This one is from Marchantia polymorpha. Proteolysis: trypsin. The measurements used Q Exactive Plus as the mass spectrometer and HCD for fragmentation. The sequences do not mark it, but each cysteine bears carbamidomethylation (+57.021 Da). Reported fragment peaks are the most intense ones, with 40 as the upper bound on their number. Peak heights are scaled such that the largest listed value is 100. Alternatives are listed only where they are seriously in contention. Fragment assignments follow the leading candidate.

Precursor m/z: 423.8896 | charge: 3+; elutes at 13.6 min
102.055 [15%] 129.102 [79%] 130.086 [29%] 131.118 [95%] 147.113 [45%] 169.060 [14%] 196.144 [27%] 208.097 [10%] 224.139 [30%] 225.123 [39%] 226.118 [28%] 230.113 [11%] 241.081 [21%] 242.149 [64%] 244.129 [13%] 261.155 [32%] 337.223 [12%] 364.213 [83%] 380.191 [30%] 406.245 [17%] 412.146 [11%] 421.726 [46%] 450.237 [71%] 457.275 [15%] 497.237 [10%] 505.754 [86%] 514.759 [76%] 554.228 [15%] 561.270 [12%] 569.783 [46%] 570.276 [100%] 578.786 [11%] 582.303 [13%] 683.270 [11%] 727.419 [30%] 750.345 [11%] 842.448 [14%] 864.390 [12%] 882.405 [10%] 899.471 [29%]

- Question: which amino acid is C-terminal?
  Lysine, K.

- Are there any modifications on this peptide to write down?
  Yes, the peptide is modified: deamidation on N5.

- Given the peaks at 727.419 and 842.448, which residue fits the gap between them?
  The interval measures 115.029 and matches asparagine (N) with deamidation, residue mass 115.027.

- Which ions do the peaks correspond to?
  102.06 imm(E) | 129.10 y1-H2O | 130.09 y1-NH3 | 147.11 y1 | 224.14 b2-H2O | 225.12 b2-NH3 | 242.15 b2 | 244.13 y2-NH3 | 261.16 y2 | 364.21 y7++ | 421.73 y8++ | 450.24 y9++ | 457.28 y4 | 505.75 y10-H2O++ | 514.76 y10++ | 569.78 y11-H2O++ | 570.28 y11-NH3++ | 578.79 y11++ | 727.42 y7 | 842.45 y8 | 899.47 y9

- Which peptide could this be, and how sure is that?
  LQEGN[Deamidated]GGRPVNK
ID confidence: secure, 99%

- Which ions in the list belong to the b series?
  b2.